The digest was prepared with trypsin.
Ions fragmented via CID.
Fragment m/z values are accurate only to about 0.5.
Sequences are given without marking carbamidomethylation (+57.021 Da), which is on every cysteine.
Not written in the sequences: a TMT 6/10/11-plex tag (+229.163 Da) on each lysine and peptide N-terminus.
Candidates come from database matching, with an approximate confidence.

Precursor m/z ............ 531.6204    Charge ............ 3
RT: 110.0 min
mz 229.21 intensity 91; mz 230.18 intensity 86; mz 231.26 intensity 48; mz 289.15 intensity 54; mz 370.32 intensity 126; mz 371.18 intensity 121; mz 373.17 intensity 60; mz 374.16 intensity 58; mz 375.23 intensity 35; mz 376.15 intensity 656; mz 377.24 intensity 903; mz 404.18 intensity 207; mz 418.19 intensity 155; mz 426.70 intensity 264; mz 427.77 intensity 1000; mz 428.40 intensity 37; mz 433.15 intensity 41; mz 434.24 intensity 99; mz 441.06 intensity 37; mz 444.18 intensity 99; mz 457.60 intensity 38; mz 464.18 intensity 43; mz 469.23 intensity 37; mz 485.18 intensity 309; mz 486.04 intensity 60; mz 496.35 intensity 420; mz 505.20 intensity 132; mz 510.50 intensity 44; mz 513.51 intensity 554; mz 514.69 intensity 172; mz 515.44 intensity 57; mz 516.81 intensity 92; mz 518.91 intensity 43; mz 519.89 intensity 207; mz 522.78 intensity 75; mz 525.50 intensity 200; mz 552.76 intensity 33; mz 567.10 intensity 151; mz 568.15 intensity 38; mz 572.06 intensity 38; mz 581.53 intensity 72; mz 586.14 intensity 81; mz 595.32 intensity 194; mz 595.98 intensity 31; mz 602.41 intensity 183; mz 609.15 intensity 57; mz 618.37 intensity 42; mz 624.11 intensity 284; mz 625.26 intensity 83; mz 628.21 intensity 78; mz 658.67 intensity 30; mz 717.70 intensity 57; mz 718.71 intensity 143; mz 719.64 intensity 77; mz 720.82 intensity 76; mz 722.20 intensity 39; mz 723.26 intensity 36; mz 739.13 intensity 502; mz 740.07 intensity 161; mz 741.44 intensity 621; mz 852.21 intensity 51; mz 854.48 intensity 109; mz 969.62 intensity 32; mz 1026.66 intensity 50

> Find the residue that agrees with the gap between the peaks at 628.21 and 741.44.
The observed gap, 113.23, agrees with the residue mass of leucine or isoleucine (L/I), 113.08.

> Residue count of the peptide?
12 residues long.

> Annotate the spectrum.
289.15 (y2), 404.18 (y3), 567.10 (y4), 624.11 (y5), 739.13 (y6), 370.32 (y6^2), 852.21 (y7), 426.70 (y7^2), 628.21 (b4), 741.44 (b5), 854.48 (b6), 427.77 (b6^2), 969.62 (b7), 485.18 (b7^2), 1026.66 (b8), 513.51 (b8^2), 595.32 (b9^2), 586.14 (b9-H2O^2), 525.50 (prec-H2O^3), 568.15 (y4 13C), 625.26 (y5 13C), 740.07 (y6 13C)

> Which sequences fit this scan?
1. ILDGLLDGYDNR (near certain)

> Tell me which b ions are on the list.
b4, b5, b6, b7, b8 and b9.

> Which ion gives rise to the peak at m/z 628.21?
It is b4 at m/z 628.21: the first 4 residues (ILDG), charge 1+.